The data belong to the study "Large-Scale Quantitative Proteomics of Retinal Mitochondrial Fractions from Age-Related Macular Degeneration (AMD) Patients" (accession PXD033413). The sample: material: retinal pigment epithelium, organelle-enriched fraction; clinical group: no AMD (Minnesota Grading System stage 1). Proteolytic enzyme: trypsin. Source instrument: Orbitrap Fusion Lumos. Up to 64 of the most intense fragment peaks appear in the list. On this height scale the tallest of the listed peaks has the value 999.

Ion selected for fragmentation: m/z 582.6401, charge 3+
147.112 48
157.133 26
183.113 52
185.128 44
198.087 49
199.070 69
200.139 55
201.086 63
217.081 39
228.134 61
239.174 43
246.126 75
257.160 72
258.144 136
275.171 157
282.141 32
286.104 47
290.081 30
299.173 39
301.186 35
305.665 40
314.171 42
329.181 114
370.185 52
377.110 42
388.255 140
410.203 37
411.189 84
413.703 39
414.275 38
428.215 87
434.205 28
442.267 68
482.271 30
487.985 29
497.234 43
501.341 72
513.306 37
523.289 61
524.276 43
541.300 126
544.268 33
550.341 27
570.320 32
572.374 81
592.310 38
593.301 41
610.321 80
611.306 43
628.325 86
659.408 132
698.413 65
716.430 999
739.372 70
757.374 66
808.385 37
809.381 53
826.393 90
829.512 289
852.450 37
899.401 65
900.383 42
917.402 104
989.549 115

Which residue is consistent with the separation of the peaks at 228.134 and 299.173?
Subtraction gives 71.039, which matches the residue mass of alanine (A) (71.037).

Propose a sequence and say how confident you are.
QVAELSEC(cam)IGSALIQK
Conf.: confident, 99%

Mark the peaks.
147.112 (y1), 157.133 (int(AL-CO)), 185.128 (int(AL)), 199.070 (int(SE-H2O)), 200.139 (a2), 201.086 (int(AE)), 217.081 (int(SE)), 228.134 (b2), 257.160 (y2-H2O), 258.144 (y2-NH3), 275.171 (y2), 282.141 (b3-NH3), 290.081 (int(EC(cam))), 299.173 (b3), 314.171 (int(AEL)), 329.181 (int(IGSA)), 377.110 (int(SEC(cam))), 388.255 (y3), 410.203 (b4-H2O), 411.189 (b4-NH3), 428.215 (b4), 501.341 (y4), 513.306 (a5), 523.289 (b5-H2O), 524.276 (b5-NH3), 541.300 (b5), 572.374 (y5), 610.321 (b6-H2O), 611.306 (b6-NH3), 628.325 (b6), 659.408 (y6), 698.413 (y7-H2O), 716.430 (y7), 739.372 (b7-H2O), 757.374 (b7), 829.512 (y8), 899.401 (b8-H2O), 900.383 (b8-NH3), 917.402 (b8), 989.549 (y9)

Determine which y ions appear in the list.
y1, y2, y3, y4, y5, y6, y7, y8 and y9.